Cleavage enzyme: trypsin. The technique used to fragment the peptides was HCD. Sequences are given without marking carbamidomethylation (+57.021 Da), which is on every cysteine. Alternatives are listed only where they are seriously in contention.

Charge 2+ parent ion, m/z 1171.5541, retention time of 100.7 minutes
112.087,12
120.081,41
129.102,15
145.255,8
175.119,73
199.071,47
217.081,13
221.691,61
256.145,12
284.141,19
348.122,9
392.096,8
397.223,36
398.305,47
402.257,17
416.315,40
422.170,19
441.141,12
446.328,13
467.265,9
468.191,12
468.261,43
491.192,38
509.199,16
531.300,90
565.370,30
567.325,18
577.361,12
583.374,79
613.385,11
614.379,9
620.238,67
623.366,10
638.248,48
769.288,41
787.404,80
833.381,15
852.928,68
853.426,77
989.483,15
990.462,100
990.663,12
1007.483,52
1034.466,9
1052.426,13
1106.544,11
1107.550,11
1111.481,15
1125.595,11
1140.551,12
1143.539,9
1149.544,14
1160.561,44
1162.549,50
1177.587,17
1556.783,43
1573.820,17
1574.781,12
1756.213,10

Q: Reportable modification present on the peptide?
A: Yes. Reportable: cyclisation to pyroglutamate on the N-terminus.

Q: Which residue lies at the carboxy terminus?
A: Arginine (R)

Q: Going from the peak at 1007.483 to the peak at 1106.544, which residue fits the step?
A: The match is valine (V): gap 99.061, residue mass 99.068.

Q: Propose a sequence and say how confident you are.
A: (-17.03)-QYFSEMPWLAVPYTDEARR [very high]

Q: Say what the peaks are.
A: {"Imm-R-NH3": 112.087, "Imm-F": 120.081, "y(1)": 175.119, "int(SE-H2O)": 199.071, "int(SE)": 217.081, "int(PW-CO)": 256.145, "int(PW)": 284.141, "int(SEM)": 348.122, "int(PWL)": 397.223, "y(3)": 402.257, "b(3)": 422.170, "int(PWLA)": 468.261, "b(4)-H2O": 491.192, "b(4)": 509.199, "y(4)": 531.300, "int(PWLAV)": 567.325, "b(5)-H2O": 620.238, "b(5)": 638.248, "b(6)": 769.288, "y(13)++": 787.404, "y(14)++": 852.928, "y(14)++ isotope": 853.426, "y(8)-H2O": 989.483, "y(8)-NH3": 990.462, "y(8)": 1007.483, "b(8)": 1052.426, "y(9)": 1106.544, "y(9) isotope": 1107.550, "y(10)-NH3": 1160.561, "precursor-H2O++": 1162.549, "y(10)": 1177.587, "y(13)-NH3": 1556.783, "y(13)": 1573.820}